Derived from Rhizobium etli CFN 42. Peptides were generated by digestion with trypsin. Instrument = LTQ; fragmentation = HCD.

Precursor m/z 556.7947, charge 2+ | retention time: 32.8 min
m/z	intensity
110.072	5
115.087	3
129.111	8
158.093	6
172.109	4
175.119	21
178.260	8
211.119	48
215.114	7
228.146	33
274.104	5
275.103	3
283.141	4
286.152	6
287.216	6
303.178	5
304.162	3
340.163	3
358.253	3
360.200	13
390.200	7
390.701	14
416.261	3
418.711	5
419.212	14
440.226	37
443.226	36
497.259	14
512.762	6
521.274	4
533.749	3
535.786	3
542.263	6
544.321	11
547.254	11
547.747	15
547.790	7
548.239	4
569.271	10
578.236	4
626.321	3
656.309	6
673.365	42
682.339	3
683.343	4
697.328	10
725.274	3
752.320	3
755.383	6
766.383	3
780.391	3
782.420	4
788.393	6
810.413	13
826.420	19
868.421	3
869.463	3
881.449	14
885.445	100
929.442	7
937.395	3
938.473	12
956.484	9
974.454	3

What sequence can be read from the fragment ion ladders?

The uncharged mass of the precursor at m/z 556.7947 (2+) is 1111.575 Da.

y ladder, starting at 19.018 for water plus a proton, read from the C-terminus:
y1 175.119: +156.101 = R
y ion 303.178: +128.059 = possibly Q, or A + G (order not shown)
y ion 416.261: +113.083 = L/I
y ion 544.321: +128.060 = Q
y ion 673.365: +129.044 = E
y ion 788.393: +115.028 = D
y ion 885.445: +97.052 = P
Gap between the last y ion and the whole peptide (MH+): 227.14 = possibly A + R, or L/I + N, or Q + V (order not shown)

b ions, from the N-terminus, starting at a proton (1.007):
b2 228.146: +227.139 = possibly A + R, or L/I + N, or Q + V (order not shown)
b4 440.226: +212.080 = possibly D + P (order not shown)
b5 569.271: +129.045 = E
b6 697.328: +128.057 = Q
b7 810.413: +113.085 = L/I
b8 881.449: +71.036 = A
b9 938.473: +57.024 = G
Last b ion to whole peptide (MH+, less water): 156.10 = R

From these steps alone: [227.139 Da]PDEQLAGR. L = Leu or Ile.

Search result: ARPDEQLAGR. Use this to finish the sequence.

227.139 = AR (calculated 227.138)
The peptide's calculated mass is 1111.573 Da.

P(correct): 0.99
Fragment annotation:
y_1-NH3: 158.093
y_1: 175.119
b_2-NH3: 211.119
y_2-NH3: 215.114
b_2: 228.146
y_3-NH3: 286.152
y_3: 303.178
b_6-H2O²⁺: 340.163
y_4: 416.261
b_4: 440.226
y_8²⁺: 443.226
y_9-NH3²⁺: 512.762
y_9²⁺: 521.274
y_5: 544.321
parent-H2O²⁺: 547.790
b_5: 569.271
y_6: 673.365
b_6: 697.328
a_7: 782.420
y_7: 788.393
b_7: 810.413
y_8-NH3: 868.421
b_8: 881.449
y_8: 885.445
b_9: 938.473